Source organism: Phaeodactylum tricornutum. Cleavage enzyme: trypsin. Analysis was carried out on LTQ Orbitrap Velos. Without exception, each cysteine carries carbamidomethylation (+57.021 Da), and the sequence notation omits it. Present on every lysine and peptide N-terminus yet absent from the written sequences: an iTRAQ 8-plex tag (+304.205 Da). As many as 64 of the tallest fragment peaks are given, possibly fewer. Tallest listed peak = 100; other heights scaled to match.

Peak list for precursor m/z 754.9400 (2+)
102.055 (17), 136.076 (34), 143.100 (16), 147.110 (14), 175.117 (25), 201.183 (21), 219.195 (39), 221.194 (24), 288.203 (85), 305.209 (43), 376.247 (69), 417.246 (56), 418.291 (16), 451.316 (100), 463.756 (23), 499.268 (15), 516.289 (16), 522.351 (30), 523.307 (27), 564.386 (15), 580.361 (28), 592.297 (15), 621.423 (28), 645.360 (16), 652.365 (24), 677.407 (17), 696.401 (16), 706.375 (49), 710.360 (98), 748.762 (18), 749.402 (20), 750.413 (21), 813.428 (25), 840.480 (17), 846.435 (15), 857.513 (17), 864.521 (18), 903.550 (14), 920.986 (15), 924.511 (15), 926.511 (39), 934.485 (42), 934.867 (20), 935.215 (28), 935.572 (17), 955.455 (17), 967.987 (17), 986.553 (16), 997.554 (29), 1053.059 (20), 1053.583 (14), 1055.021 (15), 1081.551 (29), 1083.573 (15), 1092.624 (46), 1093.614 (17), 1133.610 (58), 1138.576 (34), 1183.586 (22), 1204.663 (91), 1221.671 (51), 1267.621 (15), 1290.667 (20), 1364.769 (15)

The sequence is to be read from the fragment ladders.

The precursor, m/z 754.9400 with charge state 2+, has neutral mass 1507.865 Da.

y-ion series, C-terminus onward, starting at 19.018 (water plus a proton):
y1 175.117: +156.099 = R
y2 288.203: +113.086 = L/I
y3 417.246: +129.043 = E
y5 645.360: +228.114 = a gap that could be D + L/I, or E + V
y7 857.513: +212.153 = a gap that could be L/I + V
y8 986.553: +129.040 = E
y9 1133.610: +147.057 = F
Beyond the last y ion, up to the whole peptide (MH+): 375.26 = A with the terminal +304.21

b-ion series, N-terminus onward, starting at 1.007 (a proton):
b1 376.247: +375.240 = A with the terminal +304.21
b3 652.365: +276.118 = a gap that could be E + F
b5 864.521: +212.156 = a gap that could be L/I + V
b7 1092.624: +228.103 = a gap that could be D + L/I, or E + V, or M + P, or N + N
b8 1221.671: +129.047 = E
From the final b ion to the whole peptide (MH+ minus water): 269.19 = a gap that could be L/I + R

These singly charged ions give only part of the sequence: AFE{212.156}{228.103}ELR. Mass does not tell L from I, so L stands for either.

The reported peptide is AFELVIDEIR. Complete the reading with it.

The gap of 212.156 is LV, calculated 212.152.
The gap of 228.103 is ID, calculated 228.111.
Calculated mass 1507.855 Da; observed 1507.865 Da.

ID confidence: very strong, 99%
Interpreted peaks:
102.055 imm(E)
175.117 y1
288.203 y2
376.247 b1
417.246 y3
645.360 y5
652.365 b3
840.480 y7-NH3
857.513 y7
864.521 b5
986.553 y8
1092.624 b7
1133.610 y9
1221.671 b8